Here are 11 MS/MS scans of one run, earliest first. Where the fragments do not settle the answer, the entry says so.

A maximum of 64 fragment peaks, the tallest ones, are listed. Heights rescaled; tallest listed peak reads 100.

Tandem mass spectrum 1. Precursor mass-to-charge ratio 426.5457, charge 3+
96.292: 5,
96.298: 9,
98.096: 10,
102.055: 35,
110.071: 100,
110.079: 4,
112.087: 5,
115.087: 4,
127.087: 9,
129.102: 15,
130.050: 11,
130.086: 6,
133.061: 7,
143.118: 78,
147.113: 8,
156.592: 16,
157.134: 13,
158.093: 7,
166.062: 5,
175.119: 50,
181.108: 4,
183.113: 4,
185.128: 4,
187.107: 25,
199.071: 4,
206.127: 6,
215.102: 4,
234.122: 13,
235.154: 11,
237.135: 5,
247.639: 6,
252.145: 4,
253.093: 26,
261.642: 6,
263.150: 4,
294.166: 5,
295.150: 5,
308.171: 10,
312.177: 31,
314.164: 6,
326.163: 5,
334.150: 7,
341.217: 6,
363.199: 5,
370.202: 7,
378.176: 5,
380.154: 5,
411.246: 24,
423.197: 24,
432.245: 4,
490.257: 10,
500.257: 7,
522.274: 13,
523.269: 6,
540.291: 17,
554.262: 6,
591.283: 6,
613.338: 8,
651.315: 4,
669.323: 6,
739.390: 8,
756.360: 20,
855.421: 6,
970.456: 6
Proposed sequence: [Carbamidomethyl]-LHDVSEEVHR
Conf.: probable, 90%
PTMs: carbamidomethylation on the N-terminus
Chemical formula: C53H84N18O19
Organism: Escherichia coli
Precursor neutral mass: 1276.615 Da
Order not fixed by the main ion series: none
Ion assignments: y1 +R at 175.119 | y2 +H at 312.177 | y2^2 at 156.592 | y3 +V at 411.246 | y3^2 at 206.127 | y4 +E at 540.291 | y5 +E at 669.323 | y6 +S at 756.360 | y8 +DV at 970.456 | y9^2 +H at 554.262 | b2 +[Carbamidomethyl]-LH at 308.171 | b3 +D at 423.197 | y1-17 at 158.093 | y2-18 at 294.166 | y2-17 at 295.150 | y4-18 at 522.274 | y4-18^2 at 261.642 | y5-18 at 651.315 | y5-18^2 at 326.163 | b5-18 at 591.283 | a1 at 143.118 | int VS at 187.107 | int DV at 215.102 | int VH at 237.135 | int HD at 253.093 | imm E at 102.055 | imm H at 110.071 | imm R-17 at 112.087

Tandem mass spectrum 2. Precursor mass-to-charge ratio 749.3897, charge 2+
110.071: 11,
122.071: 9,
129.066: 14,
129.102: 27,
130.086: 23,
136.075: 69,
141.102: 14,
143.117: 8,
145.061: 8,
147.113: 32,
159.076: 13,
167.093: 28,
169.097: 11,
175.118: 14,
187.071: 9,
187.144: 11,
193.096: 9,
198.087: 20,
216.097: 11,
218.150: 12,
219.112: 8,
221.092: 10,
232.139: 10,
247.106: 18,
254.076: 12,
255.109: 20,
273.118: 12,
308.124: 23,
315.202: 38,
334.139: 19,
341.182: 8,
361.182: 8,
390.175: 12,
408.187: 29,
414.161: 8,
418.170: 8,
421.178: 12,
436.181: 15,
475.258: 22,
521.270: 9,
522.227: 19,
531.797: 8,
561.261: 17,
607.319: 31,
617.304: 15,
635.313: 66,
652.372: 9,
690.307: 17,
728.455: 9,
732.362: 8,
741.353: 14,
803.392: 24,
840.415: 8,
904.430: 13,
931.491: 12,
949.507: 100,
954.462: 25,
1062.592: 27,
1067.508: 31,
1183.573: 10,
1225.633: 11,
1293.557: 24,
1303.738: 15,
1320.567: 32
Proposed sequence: GASGYLPEH[Carbamidomethyl]TLPAK
Conf.: favoured, 65%
Other candidates: GASGYLPE[Carbamidomethyl]HTLPAK, outside chance, 5%
The doubt is over which residue is modified.
Precursor neutral mass: 1496.765 Da
Ion assignments (best match): y1 +K at 147.113 | y2 +A at 218.150 | y3 +P at 315.202 | y8 at 949.507 | y8^2 at 475.258 | y9 +L at 1062.592 | y9^2 at 531.797 | b2 +GA at 129.066 | b3 +S at 216.097 | b4 +G at 273.118 | b5 +Y at 436.181 | b11 at 1183.573 | y1-18 at 129.102 | y1-17 at 130.086 | y8-18 at 931.491 | b3-18 at 198.087 | b4-18 at 255.109 | b5-18 at 418.170 | a5 at 408.187 | int SGY at 308.124 | int PEH[Carbamidomethyl]T at 522.227 | int PEH[Carbamidomethyl]TL at 635.313 | int PEH[Carbamidomethyl]TLP at 732.362 | imm H at 110.071 | imm Y at 136.075

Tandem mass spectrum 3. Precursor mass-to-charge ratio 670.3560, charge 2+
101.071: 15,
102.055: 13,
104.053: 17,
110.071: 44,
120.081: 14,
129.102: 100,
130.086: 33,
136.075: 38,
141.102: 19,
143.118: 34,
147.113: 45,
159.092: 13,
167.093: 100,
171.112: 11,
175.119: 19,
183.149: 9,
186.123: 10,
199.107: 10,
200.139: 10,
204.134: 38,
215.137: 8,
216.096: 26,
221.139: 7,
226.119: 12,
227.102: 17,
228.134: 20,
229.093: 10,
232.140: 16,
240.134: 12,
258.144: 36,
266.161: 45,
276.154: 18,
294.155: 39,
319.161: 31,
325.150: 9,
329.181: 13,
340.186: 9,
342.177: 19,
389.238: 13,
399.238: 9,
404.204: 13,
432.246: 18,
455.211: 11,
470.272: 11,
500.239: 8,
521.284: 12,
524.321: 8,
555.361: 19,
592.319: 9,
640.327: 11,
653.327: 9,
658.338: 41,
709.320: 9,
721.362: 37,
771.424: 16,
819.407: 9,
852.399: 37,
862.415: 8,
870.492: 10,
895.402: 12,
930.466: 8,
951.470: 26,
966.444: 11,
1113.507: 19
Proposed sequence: H[Carbamidomethyl]VQVAEMVIEK
Conf.: uncertain, 45%
Other candidates: [Carbamidomethyl]-HVQVAEMVIEK, outside chance, 15%
The doubt is over which residue is modified.
Precursor neutral mass: 1338.697 Da
Ion assignments (best match): y1 +K at 147.113 | y2 +E at 276.154 | y3 +I at 389.238 | b2 +H[Carbamidomethyl]V at 294.155 | b4 +QV at 521.284 | b5 +A at 592.319 | b6 +E at 721.362 | b7 +M at 852.399 | b8 +V at 951.470 | y1-18 at 129.102 | y1-17 at 130.086 | y2-18 at 258.144 | b3-18 at 404.204 | a1 at 167.093 | a2 at 266.161 | imm Q at 101.071 | imm E at 102.055 | imm M at 104.053 | imm H at 110.071

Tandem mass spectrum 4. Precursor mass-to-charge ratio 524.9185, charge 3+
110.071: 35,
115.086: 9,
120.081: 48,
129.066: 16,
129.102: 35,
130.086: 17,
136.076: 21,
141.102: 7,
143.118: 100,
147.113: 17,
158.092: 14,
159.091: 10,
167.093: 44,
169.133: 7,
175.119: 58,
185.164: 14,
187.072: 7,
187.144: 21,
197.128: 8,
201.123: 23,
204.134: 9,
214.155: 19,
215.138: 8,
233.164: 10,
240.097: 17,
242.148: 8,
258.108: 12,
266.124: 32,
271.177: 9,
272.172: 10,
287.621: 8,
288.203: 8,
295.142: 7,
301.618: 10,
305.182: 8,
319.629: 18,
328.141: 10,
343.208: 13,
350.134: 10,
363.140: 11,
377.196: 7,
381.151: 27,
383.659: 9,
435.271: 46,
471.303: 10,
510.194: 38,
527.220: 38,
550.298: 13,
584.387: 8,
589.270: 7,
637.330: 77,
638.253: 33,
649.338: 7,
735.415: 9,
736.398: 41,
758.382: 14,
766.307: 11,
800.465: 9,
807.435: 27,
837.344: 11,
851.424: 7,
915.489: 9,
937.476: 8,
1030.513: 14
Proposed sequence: [Carbamidomethyl]-HADEQQAVSDFIR
Conf.: uncertain, 45%
Other candidates: H[Carbamidomethyl]ADEQQAVSDFIR, outside chance, 25%
The doubt is over which residue is modified.
Precursor neutral mass: 1571.734 Da
Ion assignments (best match): y1 +R at 175.119 | y2 +I at 288.203 | y3 +F at 435.271 | y4 +D at 550.298 | y5 +S at 637.330 | y6 +V at 736.398 | y7 +A at 807.435 | b2 +[Carbamidomethyl]-HA at 266.124 | b3 +D at 381.151 | b4 +E at 510.194 | b5 +Q at 638.253 | b5^2 at 319.629 | b6 +Q at 766.307 | b6^2 at 383.659 | b7 +A at 837.344 | y1-17 at 158.092 | y2-17 at 271.177 | b3-18 at 363.140 | a1 at 167.093 | int AD at 187.072 | int EQ-18 at 240.097 | int EQ at 258.108 | int SDF at 350.134 | imm H at 110.071 | imm F at 120.081

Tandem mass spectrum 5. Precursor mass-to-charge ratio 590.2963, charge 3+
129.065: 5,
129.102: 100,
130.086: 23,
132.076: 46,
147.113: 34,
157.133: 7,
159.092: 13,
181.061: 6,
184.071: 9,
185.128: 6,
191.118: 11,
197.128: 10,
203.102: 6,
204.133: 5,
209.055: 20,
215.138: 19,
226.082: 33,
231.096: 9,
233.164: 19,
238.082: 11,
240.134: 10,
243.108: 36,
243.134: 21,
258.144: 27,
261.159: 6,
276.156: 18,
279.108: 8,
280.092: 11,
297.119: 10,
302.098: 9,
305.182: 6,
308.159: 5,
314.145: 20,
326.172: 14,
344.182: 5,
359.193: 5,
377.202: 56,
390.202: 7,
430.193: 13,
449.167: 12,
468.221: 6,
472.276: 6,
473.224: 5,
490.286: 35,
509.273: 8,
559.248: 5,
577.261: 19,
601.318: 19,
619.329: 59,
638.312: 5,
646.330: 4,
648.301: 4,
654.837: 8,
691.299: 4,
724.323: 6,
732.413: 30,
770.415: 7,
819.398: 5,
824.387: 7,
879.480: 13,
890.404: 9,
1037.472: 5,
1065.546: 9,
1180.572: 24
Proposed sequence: NQAFKN[Deamidated]GEFIEITEK
Conf.: secure, 99%
PTMs: deamidation on N6
Chemical formula: C79H121N19O27
Organism: Escherichia coli
Precursor neutral mass: 1767.867 Da
Order not fixed by the main ion series: N1-Q2, G7-E8
Ion assignments: y1 +K at 147.113 | y2 +E at 276.156 | y3 +T at 377.202 | y4 +I at 490.286 | y5 +E at 619.329 | y6 +I at 732.413 | y7 +F at 879.480 | y9 +GE at 1065.546 | y10 +N[Deamidated] at 1180.572 | y11^2 +K at 654.837 | b2 +NQ at 243.108 | b3 +A at 314.145 | b8 at 890.404 | b9 +F at 1037.472 | y1-18 at 129.102 | y1-17 at 130.086 | y2-18 at 258.144 | y3-18 at 359.193 | y4-18 at 472.276 | y5-18 at 601.318 | y11-17^2 at 646.330 | y14-17^2 at 819.398 | b2-17 at 226.082 | b3-17 at 297.119 | int IT-18 at 197.128 | int TE-28 at 203.102 | int IT at 215.138 | int TE at 231.096 | int FI-28 at 233.164 | int IE at 243.134 | int FI at 261.159 | int N[Deamidated]GE at 302.098 | int EIT-18 at 326.172 | int EIT at 344.182 | int EFI at 390.202 | int KN[Deamidated]GE at 430.193 | int N[Deamidated]GEF at 449.167 | int EITE at 473.224

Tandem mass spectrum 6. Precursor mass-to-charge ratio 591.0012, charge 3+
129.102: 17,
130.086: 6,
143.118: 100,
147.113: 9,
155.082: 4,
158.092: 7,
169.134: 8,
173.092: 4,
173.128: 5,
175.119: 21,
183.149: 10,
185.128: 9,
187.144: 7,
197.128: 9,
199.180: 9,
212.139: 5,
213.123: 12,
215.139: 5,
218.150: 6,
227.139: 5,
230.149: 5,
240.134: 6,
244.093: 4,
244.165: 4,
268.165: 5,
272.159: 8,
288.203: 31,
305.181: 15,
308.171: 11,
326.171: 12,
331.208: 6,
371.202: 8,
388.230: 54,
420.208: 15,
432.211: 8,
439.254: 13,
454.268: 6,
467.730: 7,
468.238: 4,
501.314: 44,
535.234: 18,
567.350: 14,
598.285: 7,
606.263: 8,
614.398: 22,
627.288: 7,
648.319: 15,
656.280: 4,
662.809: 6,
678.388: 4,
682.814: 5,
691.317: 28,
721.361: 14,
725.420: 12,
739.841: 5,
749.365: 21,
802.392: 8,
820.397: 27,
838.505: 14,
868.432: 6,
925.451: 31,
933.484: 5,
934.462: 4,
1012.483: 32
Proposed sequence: [Carbamidomethyl]-LTKPVELIATLDDSAK
Conf.: uncertain, 40%
Other candidates: LTK[Carbamidomethyl]PVELIATLDDSAK, outside chance, 15%; LTKPVE[Carbamidomethyl]LIATLDDSAK, outside chance, 5%
The doubt is over which residue is modified.
Precursor neutral mass: 1769.982 Da
Ion assignments (best match): y1 +K at 147.113 | y2 +A at 218.150 | y3 +S at 305.181 | y4 +D at 420.208 | y5 +D at 535.234 | y6 +L at 648.319 | y7 +T at 749.365 | y8 +A at 820.397 | y9 +I at 933.484 | b2 +[Carbamidomethyl]-LT at 272.159 | b6 at 725.420 | b7 +L at 838.505 | y1-18 at 129.102 | y1-17 at 130.086 | y8-18 at 802.392 | a1 at 143.118 | a2 at 244.165 | int PVE at 326.171 | int PVEL at 439.254 | int KPVE at 454.268

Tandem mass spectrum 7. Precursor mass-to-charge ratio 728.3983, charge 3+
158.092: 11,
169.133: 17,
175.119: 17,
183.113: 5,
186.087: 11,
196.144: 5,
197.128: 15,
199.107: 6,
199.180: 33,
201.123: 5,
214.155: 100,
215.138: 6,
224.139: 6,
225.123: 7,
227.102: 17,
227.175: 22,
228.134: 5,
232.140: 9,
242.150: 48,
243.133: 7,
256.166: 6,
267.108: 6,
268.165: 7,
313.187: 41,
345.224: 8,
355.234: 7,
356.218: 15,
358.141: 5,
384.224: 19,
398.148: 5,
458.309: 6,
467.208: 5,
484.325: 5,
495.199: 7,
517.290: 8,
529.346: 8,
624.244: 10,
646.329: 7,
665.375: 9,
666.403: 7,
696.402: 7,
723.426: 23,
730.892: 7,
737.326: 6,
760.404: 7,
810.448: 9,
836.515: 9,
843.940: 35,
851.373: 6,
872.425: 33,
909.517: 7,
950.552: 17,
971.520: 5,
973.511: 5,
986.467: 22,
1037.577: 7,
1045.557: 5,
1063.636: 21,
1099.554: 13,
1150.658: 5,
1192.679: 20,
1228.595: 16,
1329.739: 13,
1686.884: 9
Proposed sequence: [Carbamidomethyl]-AIAAIPEMHELNIGHAIIGR
Conf.: favoured, 70%
Precursor neutral mass: 2182.173 Da
Ion assignments: y1 +R at 175.119 | y2 +G at 232.140 | y3 +I at 345.224 | y4 +I at 458.309 | y5 +A at 529.346 | y6 +H at 666.403 | y7 +G at 723.426 | y8 +I at 836.515 | y9 +N at 950.552 | y10 +L at 1063.636 | y11 +E at 1192.679 | y12 +H at 1329.739 | y12^2 at 665.375 | y15 +PEM at 1686.884 | y15^2 at 843.940 | y18^2 +AAI at 971.520 | b2 +[Carbamidomethyl]-AI at 242.150 | b3 +A at 313.187 | b4 +A at 384.224 | y1-17 at 158.092 | b2-18 at 224.139 | a2 at 214.155 | int PE-28 at 199.107 | int II-28 at 199.180 | int EL-28 at 215.138 | int EL-18 at 225.123 | int PE at 227.102 | int II at 227.175 | int LN at 228.134 | int EL at 243.133 | int IAA at 256.166 | int HE at 267.108 | int AIIG at 355.234 | int PEM at 358.141 | int EMH at 398.148 | int PEMH at 495.199 | int PEMHE at 624.244 | int PEMHEL at 737.326

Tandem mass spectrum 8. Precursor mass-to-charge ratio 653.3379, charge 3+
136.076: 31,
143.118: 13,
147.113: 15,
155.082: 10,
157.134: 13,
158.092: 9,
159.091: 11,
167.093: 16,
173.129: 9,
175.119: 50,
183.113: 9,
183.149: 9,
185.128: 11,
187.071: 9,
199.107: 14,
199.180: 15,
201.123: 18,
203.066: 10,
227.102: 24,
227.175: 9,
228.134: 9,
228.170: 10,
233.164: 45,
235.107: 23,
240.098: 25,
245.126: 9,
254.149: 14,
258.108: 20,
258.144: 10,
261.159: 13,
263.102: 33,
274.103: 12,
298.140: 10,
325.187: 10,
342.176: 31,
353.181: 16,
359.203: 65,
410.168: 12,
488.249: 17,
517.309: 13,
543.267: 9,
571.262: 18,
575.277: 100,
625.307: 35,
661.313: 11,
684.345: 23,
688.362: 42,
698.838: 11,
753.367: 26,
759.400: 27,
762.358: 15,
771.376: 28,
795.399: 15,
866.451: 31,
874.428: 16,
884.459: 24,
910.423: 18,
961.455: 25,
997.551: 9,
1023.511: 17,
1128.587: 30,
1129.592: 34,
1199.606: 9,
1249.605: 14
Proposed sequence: [Carbamidomethyl]-AGFTHISILSDALSEPSR
Conf.: uncertain, 55%
Other candidates: AGFTH[Carbamidomethyl]ISILSDALSEPSR, outside chance, 15%
The doubt is over which residue is modified.
Precursor neutral mass: 1956.992 Da
Ion assignments (best match): y1 +R at 175.119 | y3 +PS at 359.203 | y4 +E at 488.249 | y5 +S at 575.277 | y6 +L at 688.362 | y7 +A at 759.400 | y8 +D at 874.428 | y9 +S at 961.455 | b5 at 571.262 | b6 +I at 684.345 | b7 +S at 771.376 | b8 +I at 884.459 | b9 +L at 997.551 | b11 +SD at 1199.606 | y2-17 at 245.126 | y3-17 at 342.176 | b7-18 at 753.367 | b8-18 at 866.451 | a2 at 158.092 | a5 at 543.267 | int AL-28 at 157.134 | int IS-28 at 173.129 | int IS-18 at 183.113 | int AL at 185.128 | int DA at 187.071 | int EP-28 at 199.107 | int IL-28 at 199.180 | int IS at 201.123 | int SD at 203.066 | int EP at 227.102 | int IL at 227.175 | int SDA at 274.103

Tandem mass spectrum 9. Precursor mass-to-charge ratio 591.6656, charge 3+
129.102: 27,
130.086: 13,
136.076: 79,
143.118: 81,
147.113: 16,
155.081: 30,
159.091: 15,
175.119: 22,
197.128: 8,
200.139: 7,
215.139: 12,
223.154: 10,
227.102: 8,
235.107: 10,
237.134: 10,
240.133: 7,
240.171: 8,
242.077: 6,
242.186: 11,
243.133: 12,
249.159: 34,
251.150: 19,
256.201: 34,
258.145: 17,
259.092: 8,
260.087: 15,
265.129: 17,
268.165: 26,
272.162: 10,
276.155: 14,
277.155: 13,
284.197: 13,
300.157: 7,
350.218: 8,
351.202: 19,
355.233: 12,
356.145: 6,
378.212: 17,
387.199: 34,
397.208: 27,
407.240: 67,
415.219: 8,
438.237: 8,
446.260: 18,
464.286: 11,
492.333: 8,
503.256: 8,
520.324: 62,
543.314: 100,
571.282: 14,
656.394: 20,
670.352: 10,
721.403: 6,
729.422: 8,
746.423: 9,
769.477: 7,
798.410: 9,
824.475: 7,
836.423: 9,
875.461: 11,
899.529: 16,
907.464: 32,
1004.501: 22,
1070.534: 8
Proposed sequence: [Carbamidomethyl]-LVHIPEEELLPGLEK
Conf.: uncertain, 60%
Other candidates: LVH[Carbamidomethyl]IPEEELLPGLEK, outside chance, 15%
The doubt is over which residue is modified.
Precursor neutral mass: 1771.975 Da
Ion assignments (best match): y1 +K at 147.113 | y2 +E at 276.155 | y4 +GL at 446.260 | y5 +P at 543.314 | y5^2 at 272.162 | y6 +L at 656.394 | y7 +L at 769.477 | b3 +[Carbamidomethyl]-LVH at 407.240 | b4 +I at 520.324 | b6 +PE at 746.423 | b7 +E at 875.461 | b7^2 at 438.237 | b8 +E at 1004.501 | y1-18 at 129.102 | y1-17 at 130.086 | y2-18 at 258.145 | a1 at 143.118 | a2 at 242.186 | int LPG at 268.165 | int GLE at 300.157 | int VHI at 350.218 | int PEE at 356.145 | int PGLE at 397.208

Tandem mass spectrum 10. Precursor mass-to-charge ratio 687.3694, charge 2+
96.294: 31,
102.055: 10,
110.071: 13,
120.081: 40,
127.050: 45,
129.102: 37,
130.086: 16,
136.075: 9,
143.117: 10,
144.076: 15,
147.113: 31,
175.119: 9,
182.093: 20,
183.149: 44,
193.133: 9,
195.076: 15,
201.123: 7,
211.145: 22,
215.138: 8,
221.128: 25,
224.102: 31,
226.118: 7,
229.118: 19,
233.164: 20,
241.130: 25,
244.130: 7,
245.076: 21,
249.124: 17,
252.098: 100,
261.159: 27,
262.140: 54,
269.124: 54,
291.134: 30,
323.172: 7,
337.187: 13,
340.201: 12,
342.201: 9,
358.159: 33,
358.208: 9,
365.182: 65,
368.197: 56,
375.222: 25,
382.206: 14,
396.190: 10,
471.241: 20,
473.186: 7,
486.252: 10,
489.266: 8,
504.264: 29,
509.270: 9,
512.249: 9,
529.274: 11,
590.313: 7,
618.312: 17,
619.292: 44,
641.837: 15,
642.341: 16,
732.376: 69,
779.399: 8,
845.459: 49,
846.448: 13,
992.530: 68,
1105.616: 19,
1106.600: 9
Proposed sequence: no reliable match
Precursor neutral mass: 1372.724 Da

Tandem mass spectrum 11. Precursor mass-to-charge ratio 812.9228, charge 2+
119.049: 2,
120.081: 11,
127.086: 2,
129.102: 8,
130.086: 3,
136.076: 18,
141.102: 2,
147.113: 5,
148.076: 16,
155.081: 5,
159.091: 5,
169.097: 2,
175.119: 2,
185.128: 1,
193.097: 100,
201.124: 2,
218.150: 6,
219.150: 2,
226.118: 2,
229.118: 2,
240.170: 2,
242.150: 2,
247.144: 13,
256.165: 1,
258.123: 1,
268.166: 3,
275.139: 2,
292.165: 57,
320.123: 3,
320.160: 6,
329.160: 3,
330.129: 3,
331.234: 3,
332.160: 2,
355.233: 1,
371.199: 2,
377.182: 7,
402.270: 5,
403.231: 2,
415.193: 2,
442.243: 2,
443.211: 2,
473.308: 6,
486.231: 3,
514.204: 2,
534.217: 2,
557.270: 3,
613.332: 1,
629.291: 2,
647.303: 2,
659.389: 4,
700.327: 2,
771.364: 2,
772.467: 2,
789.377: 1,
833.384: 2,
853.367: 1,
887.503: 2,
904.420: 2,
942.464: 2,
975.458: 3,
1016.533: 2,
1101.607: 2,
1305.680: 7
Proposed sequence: [Carbamidomethyl]-YVGFDVDLWAAIAK
Conf.: favoured, 75%
Precursor neutral mass: 1623.831 Da
Ion assignments: y1 +K at 147.113 | y2 +A at 218.150 | y3 +I at 331.234 | y4 +A at 402.270 | y5 +A at 473.308 | y6 +W at 659.389 | y7 +L at 772.467 | y8 +D at 887.503 | y12 at 1305.680 | b2 +[Carbamidomethyl]-YV at 320.160 | b3 +G at 377.182 | b7 at 853.367 | y1-18 at 129.102 | y1-17 at 130.086 | y2-17 at 201.124 | a1 at 193.097 | a2 at 292.165 | int AI at 185.128 | int DL at 229.118 | int AAI at 256.165 | int WA at 258.123 | int GFD at 320.123 | int WAA at 329.160 | int DVD at 330.129 | int LWAA at 442.243 | int DVDL at 443.211 | int DLWA at 486.231 | imm F at 120.081 | imm Y at 136.076 | imm W at 159.091

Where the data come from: Species: Escherichia coli. Digestion protease: trypsin. Tandem mass spectra were obtained on Q Exactive by means of HCD fragmentation.